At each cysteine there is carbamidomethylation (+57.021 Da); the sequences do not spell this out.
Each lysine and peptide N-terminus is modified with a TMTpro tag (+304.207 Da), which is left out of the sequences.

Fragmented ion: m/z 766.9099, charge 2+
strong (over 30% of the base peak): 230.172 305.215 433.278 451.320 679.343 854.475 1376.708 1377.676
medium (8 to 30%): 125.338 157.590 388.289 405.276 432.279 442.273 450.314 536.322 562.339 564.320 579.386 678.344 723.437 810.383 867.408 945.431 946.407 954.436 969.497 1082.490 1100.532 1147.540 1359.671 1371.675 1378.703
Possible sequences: {"QMDMGSQK": 0.99}
Mods: only the fixed ones | Formula: C51[13C]14H111N13[15N]4O20S2 | Theoretical neutral mass: 1531.7984 Da | Share of listed intensity explained: 59% | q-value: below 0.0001 | Protein: Centriole, cilia and spindle-associated protein (Ccsap, Q8QZT2) | Position in protein: 175-182 | Order not fixed by the main ion series: none
Assigned peaks: y1 at 451.320 | y2 at 579.386 | y4 at 723.437 | y5 at 854.475 | y6 at 969.497 | y7 at 1100.532 | b1 at 433.278 | b2 at 564.320 | b3 at 679.343 | b4 at 810.383 | b5 at 867.408 | b6 at 954.436 | b7 at 1082.490 | a1 at 405.276 | a2 at 536.322 | intact tag at 305.215

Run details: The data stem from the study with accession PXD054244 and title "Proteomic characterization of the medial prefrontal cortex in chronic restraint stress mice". The sample originates from Mus musculus. The sample: material: medial prefrontal cortex. Digestion was done with trypsin. The mass spectrometer was Orbitrap Fusion Lumos.